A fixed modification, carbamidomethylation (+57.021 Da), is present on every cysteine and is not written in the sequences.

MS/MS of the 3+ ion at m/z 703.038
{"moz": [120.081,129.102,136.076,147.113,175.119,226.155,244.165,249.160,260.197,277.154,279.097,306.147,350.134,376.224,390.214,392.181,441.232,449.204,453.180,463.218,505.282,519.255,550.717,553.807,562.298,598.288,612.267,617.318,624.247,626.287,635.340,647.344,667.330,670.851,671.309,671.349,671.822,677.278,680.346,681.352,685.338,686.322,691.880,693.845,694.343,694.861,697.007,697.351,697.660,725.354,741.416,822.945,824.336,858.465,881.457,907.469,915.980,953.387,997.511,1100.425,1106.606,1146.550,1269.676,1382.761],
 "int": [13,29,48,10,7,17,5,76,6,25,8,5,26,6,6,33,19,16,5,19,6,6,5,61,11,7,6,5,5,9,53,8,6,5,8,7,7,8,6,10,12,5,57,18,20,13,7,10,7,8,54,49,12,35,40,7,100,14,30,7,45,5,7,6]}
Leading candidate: LYDAYVLYPKPHKESQR (secure)
Chemical formula: C98H147N25O27 | Intensity explained: 76% | Neutral mass: 2106.092 Da
Fragment ions: 175.12 y1, 390.21 y3, 519.26 y4, 647.34 y5, 881.46 y7, 441.23 y7^2, 505.28 y8^2, 1106.61 y9, 553.81 y9^2, 1269.68 y10, 635.34 y10^2, 1382.76 y11, 691.88 y11^2, 741.42 y12^2, 822.95 y13^2, 858.47 y14^2, 915.98 y15^2, 997.51 y16^2, 277.15 b2, 392.18 b3, 463.22 b4, 626.29 b5, 725.35 b6, 907.47 y15-NH3^2, 249.16 a2, 598.29 a5, 697.35 a6, 226.16 internal PK, 279.10 internal YD, 350.13 internal YDA, 376.22 internal YVL, 449.20 internal DAYV, 136.08 immonium Y

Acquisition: Fragment ions were generated by HCD. Sample: chemically synthesised peptides.